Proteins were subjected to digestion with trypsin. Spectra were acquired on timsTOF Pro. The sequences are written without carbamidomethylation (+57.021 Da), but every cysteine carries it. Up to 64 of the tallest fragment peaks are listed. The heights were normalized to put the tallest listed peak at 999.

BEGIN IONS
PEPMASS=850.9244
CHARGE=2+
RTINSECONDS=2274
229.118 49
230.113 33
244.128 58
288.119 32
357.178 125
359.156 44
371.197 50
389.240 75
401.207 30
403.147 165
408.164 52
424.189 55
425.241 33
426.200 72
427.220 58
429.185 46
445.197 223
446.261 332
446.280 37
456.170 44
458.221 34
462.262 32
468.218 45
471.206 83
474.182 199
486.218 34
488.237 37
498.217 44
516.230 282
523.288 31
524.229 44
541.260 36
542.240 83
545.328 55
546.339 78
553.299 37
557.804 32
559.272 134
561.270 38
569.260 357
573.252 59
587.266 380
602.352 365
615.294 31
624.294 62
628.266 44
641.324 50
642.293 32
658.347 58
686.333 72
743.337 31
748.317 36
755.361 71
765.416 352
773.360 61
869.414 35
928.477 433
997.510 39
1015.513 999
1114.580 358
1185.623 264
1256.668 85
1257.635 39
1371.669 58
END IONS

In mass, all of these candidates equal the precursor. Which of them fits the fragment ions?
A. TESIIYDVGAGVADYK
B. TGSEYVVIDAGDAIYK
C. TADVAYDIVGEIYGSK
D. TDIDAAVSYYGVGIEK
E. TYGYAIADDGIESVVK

Answer: D
For the b and y ions, the match counts are 0 for A, 0 for B, 2 for C, 17 for D and 0 for E.

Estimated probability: 0.99
Marked peaks:
  1015.51 y9
  928.48 y8
  587.27 b6
  602.35 y6
  1114.58 y10
  569.26 b6-H2O
  765.42 y7
  446.26 y4
  516.23 b5
  1185.62 y11
  445.20 b4
  559.27 a6
  357.18 internal DAAV
  1256.67 y12
  389.24 y3
  686.33 b7
  755.36 b8-H2O
  773.36 b8
  1371.67 y13
  545.33 y5
  229.12 internal DI
  498.22 b5-H2O
  997.51 y9-H2O
  488.24 a5
  557.80 y10++